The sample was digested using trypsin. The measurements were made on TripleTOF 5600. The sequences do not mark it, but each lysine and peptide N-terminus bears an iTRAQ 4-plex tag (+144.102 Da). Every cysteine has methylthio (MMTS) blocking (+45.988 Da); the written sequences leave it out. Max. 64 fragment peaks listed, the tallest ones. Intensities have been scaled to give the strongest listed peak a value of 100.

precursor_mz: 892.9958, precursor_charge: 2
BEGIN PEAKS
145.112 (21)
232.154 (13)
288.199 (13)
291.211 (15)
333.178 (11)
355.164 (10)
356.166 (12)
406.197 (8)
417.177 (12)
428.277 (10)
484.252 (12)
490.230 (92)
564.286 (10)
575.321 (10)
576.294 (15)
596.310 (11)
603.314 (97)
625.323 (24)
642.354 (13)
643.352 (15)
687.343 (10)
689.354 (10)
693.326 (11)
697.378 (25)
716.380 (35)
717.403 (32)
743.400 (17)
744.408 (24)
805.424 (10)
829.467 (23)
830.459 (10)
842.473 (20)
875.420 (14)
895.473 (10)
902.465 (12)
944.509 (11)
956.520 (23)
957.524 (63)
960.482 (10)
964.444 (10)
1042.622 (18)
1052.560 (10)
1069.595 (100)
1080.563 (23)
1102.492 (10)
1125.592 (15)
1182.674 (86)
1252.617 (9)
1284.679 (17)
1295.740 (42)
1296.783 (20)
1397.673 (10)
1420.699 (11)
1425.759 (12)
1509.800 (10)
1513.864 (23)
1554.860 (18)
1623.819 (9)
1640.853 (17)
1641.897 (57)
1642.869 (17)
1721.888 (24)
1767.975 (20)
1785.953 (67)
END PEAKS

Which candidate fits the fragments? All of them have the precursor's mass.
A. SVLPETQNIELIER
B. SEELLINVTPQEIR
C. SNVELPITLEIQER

Which one? B, SEELLINVTPQEIR.

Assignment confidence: firm, 99%
Fragment annotation:
ion	m/z
y2 +IR	288.199
y5 +PQE	642.354
y6 +T	743.400
y7 +V	842.473
y8 +N	956.520
y9 +I	1069.595
y10 +L	1182.674
b3 +SEE	490.230
b4 +L	603.314
b6 +LI	829.467
y5-NH3	625.323
y9-NH3	1052.560